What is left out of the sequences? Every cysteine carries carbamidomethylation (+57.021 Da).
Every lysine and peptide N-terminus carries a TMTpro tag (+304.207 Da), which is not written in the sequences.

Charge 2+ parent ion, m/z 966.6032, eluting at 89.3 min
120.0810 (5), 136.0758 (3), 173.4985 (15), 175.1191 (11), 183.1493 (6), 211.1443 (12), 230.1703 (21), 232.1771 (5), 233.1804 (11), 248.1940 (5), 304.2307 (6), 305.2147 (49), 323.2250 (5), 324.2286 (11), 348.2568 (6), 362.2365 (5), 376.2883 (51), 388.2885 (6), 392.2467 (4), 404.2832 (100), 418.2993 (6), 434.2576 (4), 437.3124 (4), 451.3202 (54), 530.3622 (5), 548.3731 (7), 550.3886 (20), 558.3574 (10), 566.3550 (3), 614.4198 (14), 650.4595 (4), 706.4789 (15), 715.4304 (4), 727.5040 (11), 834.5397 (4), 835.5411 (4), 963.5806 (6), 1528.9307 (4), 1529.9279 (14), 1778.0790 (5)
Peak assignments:
  451.3202 y1
  550.3886 y2
  706.4789 y4
  834.5397 y5
  963.5806 y6
  1528.9307 y11
  404.2832 b1
  614.4198 b3
  727.5040 b4
  376.2883 a1
  183.1493 internal PL-CO
  211.1443 internal PL
  324.2286 internal PLL
  437.3124 internal PLLL
  566.3550 internal PLLLE
  305.2147 intact tag
  835.5411 y5 iso1
Interpretation: VPLLLEEQGVVK
ID confidence: 99%
Next best: none close
Formula: C77[13C]14H156N16[15N]4O24
Precursor mass error: -1.8 ppm
Cleavages seen: 8 of 11
Protein's organism: Rattus norvegicus
Neutral mass: 1931.192 Da

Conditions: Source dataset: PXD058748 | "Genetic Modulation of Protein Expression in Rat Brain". Sample species: Rattus norvegicus. Experimental condition: material: whole brain. The sample was digested using trypsin. Acquired on Orbitrap Fusion with HCD.